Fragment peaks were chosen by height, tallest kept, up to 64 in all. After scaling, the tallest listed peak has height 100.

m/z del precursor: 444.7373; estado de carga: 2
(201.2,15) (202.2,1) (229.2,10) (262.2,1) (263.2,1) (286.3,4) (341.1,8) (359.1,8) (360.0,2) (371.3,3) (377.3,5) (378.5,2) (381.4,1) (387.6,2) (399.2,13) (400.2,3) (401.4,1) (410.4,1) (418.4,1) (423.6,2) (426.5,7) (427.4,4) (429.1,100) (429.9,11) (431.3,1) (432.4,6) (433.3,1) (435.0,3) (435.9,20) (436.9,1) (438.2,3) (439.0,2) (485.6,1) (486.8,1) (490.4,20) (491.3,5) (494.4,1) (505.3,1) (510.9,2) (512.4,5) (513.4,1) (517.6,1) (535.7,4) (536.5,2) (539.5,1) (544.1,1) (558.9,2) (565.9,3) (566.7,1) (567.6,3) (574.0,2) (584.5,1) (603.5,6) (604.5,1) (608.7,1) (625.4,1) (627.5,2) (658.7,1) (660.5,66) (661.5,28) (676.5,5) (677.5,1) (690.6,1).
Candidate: DLGLLDDK
Chance of being right: 99%
Modifications: none
Formula: C38H65N9O15
Calculated monoisotopic mass: 887.4600 Da
Precursor error: +0.0 ppm
Share of listed intensity explained: 49%
Cleavages seen: 4 of 7
Stretches of unproven order: D1-L2, D6-K8
Peaks accounted for: 201.2 a2; 229.2 b2; 286.3 b3; 371.3 a4; 377.3 y3; 399.2 b4; 400.2 b4 13C; 435.9 precursor-H2O^2+; 490.4 y4; 491.3 y4 13C; 512.4 b5; 513.4 b5 13C; 603.5 y5; 604.5 y5 13C; 660.5 y6; 661.5 y6 13C

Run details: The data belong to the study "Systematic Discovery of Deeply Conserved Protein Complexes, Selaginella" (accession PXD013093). The sample was taken from Selaginella moellendorffii. Conditions of this sample: run type: fraction series; material: green tissue; extract: native protein extract, size exclusion chromatography; fraction: SEC fraction 23. The protein sample was treated with trypsin for digestion. MS instrument: Orbitrap Fusion Lumos. Expect fragment mass errors of up to 0.5 m/z.